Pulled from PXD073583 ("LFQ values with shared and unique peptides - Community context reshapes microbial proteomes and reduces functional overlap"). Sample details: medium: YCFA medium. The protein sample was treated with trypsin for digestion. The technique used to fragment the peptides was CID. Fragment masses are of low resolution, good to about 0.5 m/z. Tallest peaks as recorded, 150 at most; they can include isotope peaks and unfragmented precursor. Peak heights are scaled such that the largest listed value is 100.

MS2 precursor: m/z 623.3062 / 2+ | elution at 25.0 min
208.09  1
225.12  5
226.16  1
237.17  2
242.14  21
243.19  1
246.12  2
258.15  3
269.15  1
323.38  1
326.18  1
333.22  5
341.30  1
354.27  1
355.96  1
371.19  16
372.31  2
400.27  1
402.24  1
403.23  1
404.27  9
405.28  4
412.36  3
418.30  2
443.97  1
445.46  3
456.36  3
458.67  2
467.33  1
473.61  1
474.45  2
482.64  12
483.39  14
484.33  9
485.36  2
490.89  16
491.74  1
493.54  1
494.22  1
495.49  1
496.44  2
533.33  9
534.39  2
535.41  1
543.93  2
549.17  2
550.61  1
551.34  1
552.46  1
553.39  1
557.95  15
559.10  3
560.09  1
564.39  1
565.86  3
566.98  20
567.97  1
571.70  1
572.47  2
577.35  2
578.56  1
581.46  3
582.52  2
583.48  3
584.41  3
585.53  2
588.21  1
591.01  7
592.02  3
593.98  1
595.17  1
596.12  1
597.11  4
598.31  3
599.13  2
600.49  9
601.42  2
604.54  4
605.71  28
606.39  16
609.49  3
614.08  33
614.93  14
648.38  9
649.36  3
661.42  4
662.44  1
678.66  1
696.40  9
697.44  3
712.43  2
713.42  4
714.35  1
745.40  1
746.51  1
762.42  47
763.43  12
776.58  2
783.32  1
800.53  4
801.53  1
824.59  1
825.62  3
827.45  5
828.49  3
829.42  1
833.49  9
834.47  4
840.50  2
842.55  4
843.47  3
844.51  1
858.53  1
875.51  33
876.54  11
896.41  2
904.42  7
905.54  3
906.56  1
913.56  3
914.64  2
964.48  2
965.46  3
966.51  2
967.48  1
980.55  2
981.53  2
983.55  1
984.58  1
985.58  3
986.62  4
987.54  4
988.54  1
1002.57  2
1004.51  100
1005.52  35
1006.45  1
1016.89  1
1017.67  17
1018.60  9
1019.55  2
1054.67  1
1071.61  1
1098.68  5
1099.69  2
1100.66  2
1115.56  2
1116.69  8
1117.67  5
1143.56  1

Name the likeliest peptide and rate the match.
1. IQEINDEASAR, probability 99%

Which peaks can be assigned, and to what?
246.12 y2, 333.22 y3, 404.27 y4, 533.33 y5, 648.38 y6, 762.42 y7, 875.51 y8, 1004.51 y9, 566.98 y10 2+, 242.14 b2, 371.19 b3, 484.33 b4, 713.42 b6, 842.55 b7, 913.56 b8, 987.54 y9-NH3, 1115.56 y10-NH3, 557.95 y10-H2O 2+, 225.12 b2-NH3, 696.40 b6-NH3, 456.36 a4, 614.08 prec-H2O 2+, 372.31 b3 iso1, 485.36 b4 iso1, 534.39 y5 iso1, 649.36 y6 iso1, 697.44 b6-NH3 iso1, 714.35 b6 iso1, 763.43 y7 iso1, 876.54 y8 iso1, 914.64 b8 iso1, 988.54 y9-NH3 iso1, 1005.52 y9 iso1

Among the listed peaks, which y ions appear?
y2, y3, y4, y5, y6, y7, y8, y9 and y10.